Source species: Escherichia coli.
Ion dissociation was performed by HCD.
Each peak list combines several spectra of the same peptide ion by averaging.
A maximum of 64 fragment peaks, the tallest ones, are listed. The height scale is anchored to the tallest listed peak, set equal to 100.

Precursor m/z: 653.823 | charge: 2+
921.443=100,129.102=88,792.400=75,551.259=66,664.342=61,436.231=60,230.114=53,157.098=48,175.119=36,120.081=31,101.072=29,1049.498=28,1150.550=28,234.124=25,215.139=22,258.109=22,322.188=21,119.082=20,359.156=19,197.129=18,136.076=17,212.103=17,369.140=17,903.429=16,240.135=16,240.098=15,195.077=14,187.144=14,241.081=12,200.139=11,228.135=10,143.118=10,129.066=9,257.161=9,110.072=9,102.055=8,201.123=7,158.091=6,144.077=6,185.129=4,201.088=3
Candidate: (carb)-LTQEQLDNFR (almost certain)
Formula: C55H87N17O20; Calculated monoisotopic mass: 1305.6313 Da; Share of listed intensity explained: 78%; Backbone bonds with an ion: 9 of 9; Protein: Pyruvate dehydrogenase E1 component (aceE, P0AFG8); Location: 158-167; Taxon: Escherichia coli
Fragment annotation:
921.443=100 [y7],129.102=88 [a1],792.400=75 [y6],551.259=66 [y4],664.342=61 [y5],436.231=60 [y3],230.114=53 [internal-TQ],157.098=48 [b1],175.119=36 [y1],120.081=31 [immonium F],101.072=29 [immonium Q],1049.498=28 [y8],1150.550=28 [y9],234.124=25 [unknown],215.139=22 [unknown],258.109=22 [internal-QE],322.188=21 [y2],119.082=20 [unknown],359.156=19 [internal-TQE],197.129=18 [unknown],136.076=17 [unknown],212.103=17 [internal-TQ-H2O],369.140=17 [unknown],903.429=16 [y7-H2O],240.135=16 [b2-H2O],240.098=15 [internal-QE-H2O],195.077=14 [unknown],187.144=14 [unknown],241.081=12 [unknown],200.139=11 [unknown],228.135=10 [unknown],143.118=10 [unknown],129.066=9 [unknown],257.161=9 [unknown],110.072=9 [unknown],102.055=8 [immonium E],201.123=7 [unknown],158.091=6 [y1-NH3],144.077=6 [unknown],185.129=4 [unknown],201.088=3 [unknown]